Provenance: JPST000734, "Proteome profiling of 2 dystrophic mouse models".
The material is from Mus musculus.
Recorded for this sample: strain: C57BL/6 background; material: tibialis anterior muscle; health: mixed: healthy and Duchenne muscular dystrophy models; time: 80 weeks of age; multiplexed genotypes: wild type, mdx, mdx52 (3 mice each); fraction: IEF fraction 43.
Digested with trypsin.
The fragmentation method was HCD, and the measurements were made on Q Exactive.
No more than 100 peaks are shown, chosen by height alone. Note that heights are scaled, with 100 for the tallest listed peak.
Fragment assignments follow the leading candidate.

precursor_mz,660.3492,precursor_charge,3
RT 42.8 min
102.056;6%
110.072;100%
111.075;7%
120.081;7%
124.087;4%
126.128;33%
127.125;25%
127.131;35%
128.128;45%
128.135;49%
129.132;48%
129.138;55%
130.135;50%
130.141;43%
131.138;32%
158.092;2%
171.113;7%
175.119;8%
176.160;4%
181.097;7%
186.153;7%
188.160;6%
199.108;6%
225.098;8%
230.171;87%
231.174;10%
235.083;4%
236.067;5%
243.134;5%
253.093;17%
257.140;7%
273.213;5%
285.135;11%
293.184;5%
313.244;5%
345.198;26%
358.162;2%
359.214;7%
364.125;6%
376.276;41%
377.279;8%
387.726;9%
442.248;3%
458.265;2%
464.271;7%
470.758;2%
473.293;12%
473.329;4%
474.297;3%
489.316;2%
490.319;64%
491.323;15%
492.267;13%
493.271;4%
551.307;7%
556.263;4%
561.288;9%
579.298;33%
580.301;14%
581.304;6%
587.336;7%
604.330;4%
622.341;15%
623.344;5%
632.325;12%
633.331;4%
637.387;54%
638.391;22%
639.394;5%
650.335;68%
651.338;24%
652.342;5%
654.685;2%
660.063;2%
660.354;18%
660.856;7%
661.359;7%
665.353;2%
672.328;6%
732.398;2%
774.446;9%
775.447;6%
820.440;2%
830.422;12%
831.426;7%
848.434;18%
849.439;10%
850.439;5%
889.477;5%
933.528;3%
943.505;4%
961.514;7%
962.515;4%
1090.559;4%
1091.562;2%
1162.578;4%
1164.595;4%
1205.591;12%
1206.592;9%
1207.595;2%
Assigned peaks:
| m/z | ion |
|---|---|
| 102.06 | E immonium |
| 110.07 | H immonium |
| 111.08 | H immonium M+1 |
| 120.08 | F immonium |
| 126.13 | tag reporter |
| 127.13 | tag reporter |
| 127.13 | tag reporter |
| 128.13 | tag reporter |
| 128.14 | tag reporter |
| 129.13 | tag reporter |
| 129.14 | tag reporter |
| 130.14 | tag reporter |
| 130.14 | tag reporter |
| 131.14 | tag reporter |
| 171.11 | int. PT-28 |
| 181.10 | int. PT-18 |
| 199.11 | int. PT |
| 225.10 | int. DH-28 |
| 230.17 | intact tag |
| 231.17 | intact tag M+1 |
| 243.13 | int. LE |
| 253.09 | int. DH |
| 257.14 | int. HF-28 |
| 285.14 | int. HF |
| 345.20 | b1 |
| 358.16 | int. LED |
| 376.28 | y1 |
| 377.28 | y1 M+1 |
| 387.73 | y4^2+ |
| 464.27 | a2 |
| 473.29 | y2-17 |
| 474.30 | y2-17 M+1 |
| 490.32 | y2 |
| 491.32 | y2 M+1 |
| 492.27 | b2 |
| 493.27 | b2 M+1 |
| 551.31 | a3 |
| 556.26 | int. PTLED |
| 561.29 | b3-18 |
| 579.30 | b3 |
| 580.30 | b3 M+1 |
| 581.30 | b3 M+2 |
| 622.34 | a4 |
| 623.34 | a4 M+1 |
| 632.33 | b4-18 |
| 633.33 | b4-18 M+1 |
| 637.39 | y3 |
| 638.39 | y3 M+1 |
| 639.39 | y3 M+2 |
| 650.34 | b4 |
| 651.34 | b4 M+1 |
| 652.34 | b4 M+2 |
| 665.35 | y9^2+ |
| 774.45 | y4 |
| 775.45 | y4 M+1 |
| 820.44 | a6 |
| 830.42 | b6-18 |
| 831.43 | b6-18 M+1 |
| 848.43 | b6 |
| 849.44 | b6 M+1 |
| 850.44 | b6 M+2 |
| 889.48 | y5 |
| 933.53 | a7 |
| 943.51 | b7-18 |
| 961.51 | b7 |
| 962.52 | b7 M+1 |
| 1090.56 | b8 |
| 1091.56 | b8 M+1 |
| 1205.59 | b9 |
| 1206.59 | b9 M+1 |
| 1207.60 | b9 M+2 |
Likeliest peptide: (tmt)-DFSAPTLEDHFNK(tmt) - 99%
Elemental formula: C84[13C]8H137N19[15N]2O27
Mass error: +2.8 ppm
Share of listed intensity explained: 90%
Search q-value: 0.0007
Protein's organism: Mus musculus
Precursor neutral mass: 1978.026 Da
Order not shown by the fragments: P5-T6